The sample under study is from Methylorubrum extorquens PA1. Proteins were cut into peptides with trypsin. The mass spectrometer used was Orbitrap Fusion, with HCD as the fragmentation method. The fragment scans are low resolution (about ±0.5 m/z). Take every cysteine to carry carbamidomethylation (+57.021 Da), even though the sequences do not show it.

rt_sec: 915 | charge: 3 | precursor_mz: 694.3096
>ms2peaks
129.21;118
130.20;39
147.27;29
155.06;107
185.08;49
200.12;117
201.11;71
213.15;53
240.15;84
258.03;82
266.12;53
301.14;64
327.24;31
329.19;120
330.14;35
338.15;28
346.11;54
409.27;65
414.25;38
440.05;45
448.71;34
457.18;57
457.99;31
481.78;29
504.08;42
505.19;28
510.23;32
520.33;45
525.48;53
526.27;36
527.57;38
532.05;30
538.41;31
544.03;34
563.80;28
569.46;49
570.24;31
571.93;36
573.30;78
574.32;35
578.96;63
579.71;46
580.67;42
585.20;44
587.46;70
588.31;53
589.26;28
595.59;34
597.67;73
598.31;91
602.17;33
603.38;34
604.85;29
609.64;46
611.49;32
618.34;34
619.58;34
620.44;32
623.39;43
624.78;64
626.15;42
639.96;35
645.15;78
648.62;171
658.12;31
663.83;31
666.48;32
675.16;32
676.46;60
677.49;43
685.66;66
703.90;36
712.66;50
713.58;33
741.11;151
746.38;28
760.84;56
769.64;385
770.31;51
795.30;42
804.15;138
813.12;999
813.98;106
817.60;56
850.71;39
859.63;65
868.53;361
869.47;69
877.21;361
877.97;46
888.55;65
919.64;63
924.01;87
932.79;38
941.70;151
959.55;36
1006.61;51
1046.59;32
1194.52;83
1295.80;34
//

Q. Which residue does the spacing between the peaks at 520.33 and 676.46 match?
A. For a gap of 156.13, the match is arginine (R), with residue mass 156.10.

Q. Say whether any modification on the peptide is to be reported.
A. Modifications to report: none.

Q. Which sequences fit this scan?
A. AGAEQSGGQTGMSGGERGGMGAK (secure)

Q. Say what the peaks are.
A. 129.21 = b2 or y1-H2O; 147.27 = y1; 200.12 = b3; 258.03 = y3-NH3; 329.19 = b4; 457.18 = b5; 520.33 = y6; 569.46 = y12++; 648.62 = y14++; 676.46 = y7; 741.11 = y16++; 769.64 = y17++; 804.15 = y18-H2O++; 813.12 = y18++; 877.21 = y19++; 941.70 = y20++; 1006.61 = y11; 1194.52 = y13

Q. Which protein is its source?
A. Tetratricopeptide TPR_4 (Mchl_4149, B7L121), residues 34 to 56.

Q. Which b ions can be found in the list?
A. b3, b4 and b5.